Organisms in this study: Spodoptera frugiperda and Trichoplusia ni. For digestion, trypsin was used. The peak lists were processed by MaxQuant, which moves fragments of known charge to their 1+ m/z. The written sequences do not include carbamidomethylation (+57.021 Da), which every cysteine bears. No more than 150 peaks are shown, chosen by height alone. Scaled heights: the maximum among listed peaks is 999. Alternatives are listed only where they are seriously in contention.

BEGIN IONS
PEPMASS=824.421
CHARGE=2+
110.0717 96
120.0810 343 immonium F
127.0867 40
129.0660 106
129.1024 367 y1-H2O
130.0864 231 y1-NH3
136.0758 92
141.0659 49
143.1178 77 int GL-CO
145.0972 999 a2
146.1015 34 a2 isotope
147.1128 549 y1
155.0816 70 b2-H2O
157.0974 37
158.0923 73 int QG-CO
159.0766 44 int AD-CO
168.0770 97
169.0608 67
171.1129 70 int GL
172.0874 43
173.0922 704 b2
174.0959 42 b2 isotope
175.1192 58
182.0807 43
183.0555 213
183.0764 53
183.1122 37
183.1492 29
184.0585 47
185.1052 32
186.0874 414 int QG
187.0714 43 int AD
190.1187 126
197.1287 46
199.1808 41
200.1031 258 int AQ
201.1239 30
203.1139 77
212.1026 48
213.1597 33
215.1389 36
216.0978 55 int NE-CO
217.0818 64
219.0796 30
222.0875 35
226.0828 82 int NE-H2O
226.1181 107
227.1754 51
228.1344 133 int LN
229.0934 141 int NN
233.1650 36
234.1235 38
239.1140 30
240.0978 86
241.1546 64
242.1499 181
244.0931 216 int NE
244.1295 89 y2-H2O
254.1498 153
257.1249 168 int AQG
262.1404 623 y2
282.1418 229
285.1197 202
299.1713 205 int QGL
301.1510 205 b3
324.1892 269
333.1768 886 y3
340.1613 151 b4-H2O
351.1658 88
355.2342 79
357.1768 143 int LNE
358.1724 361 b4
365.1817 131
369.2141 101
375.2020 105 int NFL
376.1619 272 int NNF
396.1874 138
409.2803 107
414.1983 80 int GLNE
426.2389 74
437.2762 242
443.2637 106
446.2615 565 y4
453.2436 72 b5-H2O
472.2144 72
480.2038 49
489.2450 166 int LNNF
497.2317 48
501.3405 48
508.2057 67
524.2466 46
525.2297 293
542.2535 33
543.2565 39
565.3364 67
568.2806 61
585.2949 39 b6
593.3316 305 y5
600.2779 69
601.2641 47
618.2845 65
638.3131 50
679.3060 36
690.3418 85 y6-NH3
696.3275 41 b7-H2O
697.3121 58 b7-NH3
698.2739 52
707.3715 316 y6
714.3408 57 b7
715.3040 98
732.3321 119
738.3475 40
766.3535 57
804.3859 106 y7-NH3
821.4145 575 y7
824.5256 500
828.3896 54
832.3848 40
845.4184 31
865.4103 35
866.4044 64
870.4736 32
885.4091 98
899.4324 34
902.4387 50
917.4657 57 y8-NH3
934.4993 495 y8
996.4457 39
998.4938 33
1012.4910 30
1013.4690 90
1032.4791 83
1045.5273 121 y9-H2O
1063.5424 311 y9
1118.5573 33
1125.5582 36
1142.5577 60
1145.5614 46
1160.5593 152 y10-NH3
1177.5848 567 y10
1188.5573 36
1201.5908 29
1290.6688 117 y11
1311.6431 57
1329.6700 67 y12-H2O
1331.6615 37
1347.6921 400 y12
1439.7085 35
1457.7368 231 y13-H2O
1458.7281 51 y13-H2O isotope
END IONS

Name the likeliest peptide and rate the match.
TAQGLNELNNFLADK - firm